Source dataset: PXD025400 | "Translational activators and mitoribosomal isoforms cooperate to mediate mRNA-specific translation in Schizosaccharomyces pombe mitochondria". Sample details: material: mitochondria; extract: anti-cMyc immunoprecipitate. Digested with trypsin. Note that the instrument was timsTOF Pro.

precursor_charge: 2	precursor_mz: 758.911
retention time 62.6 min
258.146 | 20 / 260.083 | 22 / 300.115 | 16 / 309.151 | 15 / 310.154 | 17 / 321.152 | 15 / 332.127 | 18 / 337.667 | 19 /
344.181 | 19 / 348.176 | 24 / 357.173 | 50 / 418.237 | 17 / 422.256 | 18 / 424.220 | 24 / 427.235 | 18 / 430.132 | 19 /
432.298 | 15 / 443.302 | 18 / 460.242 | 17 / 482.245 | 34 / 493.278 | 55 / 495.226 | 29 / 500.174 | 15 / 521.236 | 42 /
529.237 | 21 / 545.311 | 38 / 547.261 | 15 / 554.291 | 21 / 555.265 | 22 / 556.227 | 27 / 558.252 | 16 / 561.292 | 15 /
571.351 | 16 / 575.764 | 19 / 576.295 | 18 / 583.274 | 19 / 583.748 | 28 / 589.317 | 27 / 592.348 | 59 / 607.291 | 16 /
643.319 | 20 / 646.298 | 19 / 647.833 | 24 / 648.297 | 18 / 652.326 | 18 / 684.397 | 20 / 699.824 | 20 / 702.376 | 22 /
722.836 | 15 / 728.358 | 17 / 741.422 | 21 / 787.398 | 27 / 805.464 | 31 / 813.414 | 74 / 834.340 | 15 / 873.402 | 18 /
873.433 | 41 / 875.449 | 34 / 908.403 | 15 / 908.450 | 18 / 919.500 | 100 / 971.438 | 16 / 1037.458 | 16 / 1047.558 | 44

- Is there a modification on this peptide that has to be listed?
  The answer is no.

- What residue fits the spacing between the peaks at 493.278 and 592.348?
  The step is 99.070; valine (V) has residue mass 99.068 and matches it.

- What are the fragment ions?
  [(493.278, "y4"), (592.348, "y5 +V"), (805.464, "y7 +NV"), (919.500, "y8 +N"), (1047.558, "y9 +Q"), (702.376, "y12^2 +NEL"), (357.173, "b3 +LNE"), (258.146, "y2-17"), (908.450, "b8-17"), (427.235, "internal-NNVV")]

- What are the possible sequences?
  LNELQNNVVAFQK
ID confidence: 99%

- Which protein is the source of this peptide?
  GRIP and coiled-coil domain-containing protein C27D7.02c (SPAC27D7.02c, O42657), residues 60 to 72.

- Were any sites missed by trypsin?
  No missed sites.

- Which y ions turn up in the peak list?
  y4, y5, y7, y8, y9 and y12.

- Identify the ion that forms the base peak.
  m/z 919.500 is identified as y8, representing the last 8 residues (NNVVAFQK), charge 1+.